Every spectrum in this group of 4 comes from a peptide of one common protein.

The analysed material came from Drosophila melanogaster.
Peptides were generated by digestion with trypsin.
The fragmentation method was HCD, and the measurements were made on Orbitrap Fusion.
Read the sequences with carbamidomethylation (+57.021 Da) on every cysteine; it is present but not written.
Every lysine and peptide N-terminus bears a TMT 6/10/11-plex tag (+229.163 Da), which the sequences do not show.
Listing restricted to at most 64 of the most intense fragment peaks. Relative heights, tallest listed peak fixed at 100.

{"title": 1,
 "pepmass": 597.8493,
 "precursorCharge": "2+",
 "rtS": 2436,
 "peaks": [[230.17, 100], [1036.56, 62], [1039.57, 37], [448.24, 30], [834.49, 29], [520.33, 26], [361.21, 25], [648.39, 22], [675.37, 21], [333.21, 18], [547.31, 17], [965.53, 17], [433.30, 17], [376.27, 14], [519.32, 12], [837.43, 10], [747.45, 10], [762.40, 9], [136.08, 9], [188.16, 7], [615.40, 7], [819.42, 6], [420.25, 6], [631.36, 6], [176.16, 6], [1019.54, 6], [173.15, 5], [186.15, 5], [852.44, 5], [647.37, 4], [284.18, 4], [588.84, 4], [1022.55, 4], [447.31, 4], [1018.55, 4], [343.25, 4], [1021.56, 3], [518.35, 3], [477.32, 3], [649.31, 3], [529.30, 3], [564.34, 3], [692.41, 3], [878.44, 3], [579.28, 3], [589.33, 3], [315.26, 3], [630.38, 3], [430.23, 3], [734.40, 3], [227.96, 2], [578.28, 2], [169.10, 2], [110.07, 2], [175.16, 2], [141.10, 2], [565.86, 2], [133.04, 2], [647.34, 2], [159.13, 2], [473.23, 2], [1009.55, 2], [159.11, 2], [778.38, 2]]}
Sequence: MSVQSGK, probability 99%
Ion assignments: 376.27 (y1 +K), 433.30 (y2 +G), 520.33 (y3 +S), 648.39 (y4 +Q), 747.45 (y5 +V), 834.49 (y6 +S), 361.21 (b1 +M), 448.24 (b2 +S), 547.31 (b3 +V), 675.37 (b4 +Q), 762.40 (b5 +S), 819.42 (b6 +G), 630.38 (y4-H2O), 631.36 (y4-NH3), 430.23 (b2-H2O), 529.30 (b3-H2O), 333.21 (a1), 420.25 (a2), 519.32 (a3), 647.37 (a4), 734.40 (a5), 588.84 (prec-H2O++), 589.33 (prec-NH3++), 230.17 (cleaved tag)

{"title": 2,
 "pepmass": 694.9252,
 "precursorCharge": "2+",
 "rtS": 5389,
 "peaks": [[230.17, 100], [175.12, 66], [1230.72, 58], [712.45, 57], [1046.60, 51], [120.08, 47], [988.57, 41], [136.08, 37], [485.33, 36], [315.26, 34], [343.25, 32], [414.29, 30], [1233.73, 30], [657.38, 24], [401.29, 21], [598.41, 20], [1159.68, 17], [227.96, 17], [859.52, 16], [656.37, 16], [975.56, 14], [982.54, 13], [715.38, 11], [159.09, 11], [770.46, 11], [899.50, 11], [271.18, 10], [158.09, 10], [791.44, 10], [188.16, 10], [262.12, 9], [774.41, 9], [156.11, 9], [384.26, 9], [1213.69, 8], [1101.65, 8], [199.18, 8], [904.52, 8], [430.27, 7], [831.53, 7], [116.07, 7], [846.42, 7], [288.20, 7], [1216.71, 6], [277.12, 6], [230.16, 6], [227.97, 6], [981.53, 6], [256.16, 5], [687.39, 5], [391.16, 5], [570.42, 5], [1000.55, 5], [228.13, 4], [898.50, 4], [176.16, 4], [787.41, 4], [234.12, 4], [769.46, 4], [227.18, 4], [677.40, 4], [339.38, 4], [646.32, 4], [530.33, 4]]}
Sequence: IAALNFELLR, probability 99%
Ion assignments: 175.12 (y1 +R), 288.20 (y2 +L), 401.29 (y3 +L), 530.33 (y4 +E), 677.40 (y5 +F), 791.44 (y6 +N), 904.52 (y7 +L), 975.56 (y8 +A), 1046.60 (y9 +A), 343.25 (b1 +I), 414.29 (b2 +A), 485.33 (b3 +A), 598.41 (b4 +L), 712.45 (b5 +N), 859.52 (b6 +F), 988.57 (b7 +E), 1101.65 (b8 +L), 158.09 (y1-NH3), 271.18 (y2-NH3), 384.26 (y3-NH3), 774.41 (y6-NH3), 315.26 (a1), 570.42 (a4), 831.53 (a6), 199.18 (internal LL-CO), 227.18 (internal LL), 228.13 (internal LN), 234.12 (internal NF-CO), 256.16 (internal AAL), 262.12 (internal NF), 277.12 (internal FE), 391.16 (internal NFE), 120.08 (imm F), 230.17 (cleaved tag)

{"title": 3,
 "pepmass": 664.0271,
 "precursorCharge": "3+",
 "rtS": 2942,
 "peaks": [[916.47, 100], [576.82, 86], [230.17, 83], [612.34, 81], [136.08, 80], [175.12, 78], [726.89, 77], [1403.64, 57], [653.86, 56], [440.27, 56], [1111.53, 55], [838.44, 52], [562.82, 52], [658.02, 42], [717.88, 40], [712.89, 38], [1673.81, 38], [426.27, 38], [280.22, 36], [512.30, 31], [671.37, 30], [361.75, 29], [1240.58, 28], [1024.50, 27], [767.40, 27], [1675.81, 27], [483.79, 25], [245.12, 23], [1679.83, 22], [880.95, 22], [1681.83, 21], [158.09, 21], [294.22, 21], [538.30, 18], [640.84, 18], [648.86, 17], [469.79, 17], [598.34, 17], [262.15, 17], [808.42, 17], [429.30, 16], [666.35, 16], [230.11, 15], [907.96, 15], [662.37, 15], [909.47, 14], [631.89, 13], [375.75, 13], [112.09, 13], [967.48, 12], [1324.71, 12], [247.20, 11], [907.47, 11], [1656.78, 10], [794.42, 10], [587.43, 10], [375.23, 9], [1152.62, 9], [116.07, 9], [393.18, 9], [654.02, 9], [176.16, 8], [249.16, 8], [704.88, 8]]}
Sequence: KYESGEATQYISR, probability 99%
Ion assignments: 175.12 (y1 +R), 262.15 (y2 +S), 375.23 (y3 +I), 538.30 (y4 +Y), 666.35 (y5 +Q), 767.40 (y6 +T), 838.44 (y7 +A), 967.48 (y8 +E), 1024.50 (y9 +G), 1111.53 (y10 +S), 1240.58 (y11 +E), 1403.64 (y12 +Y), 587.43 (b1 +K), 294.22 (b1++), 375.75 (b2++ +Y), 440.27 (b3++ +E), 483.79 (b4++ +S), 512.30 (b5++ +G), 1152.62 (b6 +E), 576.82 (b6++), 612.34 (b7++ +A), 1324.71 (b8 +T), 726.89 (b9++ +Q), 808.42 (b10++ +Y), 158.09 (y1-NH3), 245.12 (y2-NH3), 653.86 (b8-H2O++), 717.88 (b9-H2O++), 658.02 (prec-H2O+++), 230.11 (internal TQ), 393.18 (internal TQY), 112.09 (imm R-NH3), 136.08 (imm Y), 230.17 (cleaved tag)

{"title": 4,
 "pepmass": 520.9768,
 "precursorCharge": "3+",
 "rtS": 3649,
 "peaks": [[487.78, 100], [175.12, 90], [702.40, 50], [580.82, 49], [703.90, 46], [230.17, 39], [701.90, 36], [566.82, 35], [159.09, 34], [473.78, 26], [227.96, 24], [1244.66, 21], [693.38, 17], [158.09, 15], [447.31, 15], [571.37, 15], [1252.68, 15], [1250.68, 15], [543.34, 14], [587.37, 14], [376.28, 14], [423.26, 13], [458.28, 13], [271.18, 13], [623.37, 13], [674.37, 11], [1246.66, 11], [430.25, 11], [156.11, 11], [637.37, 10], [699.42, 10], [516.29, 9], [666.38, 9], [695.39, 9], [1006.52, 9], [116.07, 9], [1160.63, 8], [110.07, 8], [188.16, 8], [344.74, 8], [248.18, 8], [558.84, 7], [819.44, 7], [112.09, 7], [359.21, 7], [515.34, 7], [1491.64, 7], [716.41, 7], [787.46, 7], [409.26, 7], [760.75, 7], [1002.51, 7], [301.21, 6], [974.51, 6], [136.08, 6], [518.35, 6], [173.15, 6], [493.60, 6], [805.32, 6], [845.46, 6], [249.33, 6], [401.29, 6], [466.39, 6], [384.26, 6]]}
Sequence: EKEEWLLR, probability 99%
Ion assignments: 175.12 (y1 +R), 401.29 (y3 +LL), 587.37 (y4 +W), 716.41 (y5 +E), 845.46 (y6 +E), 359.21 (b1 +E), 423.26 (b3++ +KE), 487.78 (b4++ +E), 1160.63 (b5 +W), 580.82 (b5++), 637.37 (b6++ +L), 158.09 (y1-NH3), 271.18 (y2-NH3), 384.26 (y3-NH3), 112.09 (imm R-NH3), 159.09 (imm W), 230.17 (cleaved tag)

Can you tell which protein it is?
Pescadillo homolog (CG4364, Q9VL96).

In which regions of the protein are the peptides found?
KYESGEATQYISR (6-18), IAALNFELLR (273-282), MSVQSGK (534-540), EKEEWLLR (583-590).

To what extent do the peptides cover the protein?
A total of 38 of 627 residues (6%).